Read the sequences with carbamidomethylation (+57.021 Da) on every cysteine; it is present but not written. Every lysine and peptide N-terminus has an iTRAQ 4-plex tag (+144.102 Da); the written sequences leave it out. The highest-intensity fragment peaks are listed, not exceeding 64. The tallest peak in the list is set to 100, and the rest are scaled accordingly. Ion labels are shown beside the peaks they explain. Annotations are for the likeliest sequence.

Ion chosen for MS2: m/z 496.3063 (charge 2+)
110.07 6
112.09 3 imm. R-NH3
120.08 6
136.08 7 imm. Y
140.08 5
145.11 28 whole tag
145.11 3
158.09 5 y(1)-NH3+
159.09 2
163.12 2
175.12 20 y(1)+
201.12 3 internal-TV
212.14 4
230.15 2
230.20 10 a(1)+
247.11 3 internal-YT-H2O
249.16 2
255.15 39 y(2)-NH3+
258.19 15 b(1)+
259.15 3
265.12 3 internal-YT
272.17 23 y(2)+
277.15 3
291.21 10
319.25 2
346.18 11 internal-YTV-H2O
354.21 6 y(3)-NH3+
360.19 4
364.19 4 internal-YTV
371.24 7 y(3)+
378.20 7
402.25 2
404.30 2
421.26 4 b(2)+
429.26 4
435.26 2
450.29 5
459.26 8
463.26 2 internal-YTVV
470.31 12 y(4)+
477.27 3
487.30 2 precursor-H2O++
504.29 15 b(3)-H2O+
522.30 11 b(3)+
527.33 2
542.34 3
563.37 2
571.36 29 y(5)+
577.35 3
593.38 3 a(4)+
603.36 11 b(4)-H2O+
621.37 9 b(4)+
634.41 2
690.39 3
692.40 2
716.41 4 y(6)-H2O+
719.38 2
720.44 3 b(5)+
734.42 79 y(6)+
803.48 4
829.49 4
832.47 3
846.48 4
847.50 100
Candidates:
* LYTVVPR	0.99
Modifications: only the fixed ones
Monoisotopic mass: 990.5984 Da
Mass error: -0.4 ppm
Source protein: Isoleucine--tRNA ligase, cytoplasmic (Iars1, Q8BU30)
Residues: 716-722
Stretches of unproven order: none

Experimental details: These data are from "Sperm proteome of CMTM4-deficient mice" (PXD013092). The sample is from Mus musculus. Recorded for this sample: material: sperm; itraq mix: Cmtm4 knockout and wild type. Proteins were proteolysed with trypsin. The instrument in this experiment was Q Exactive.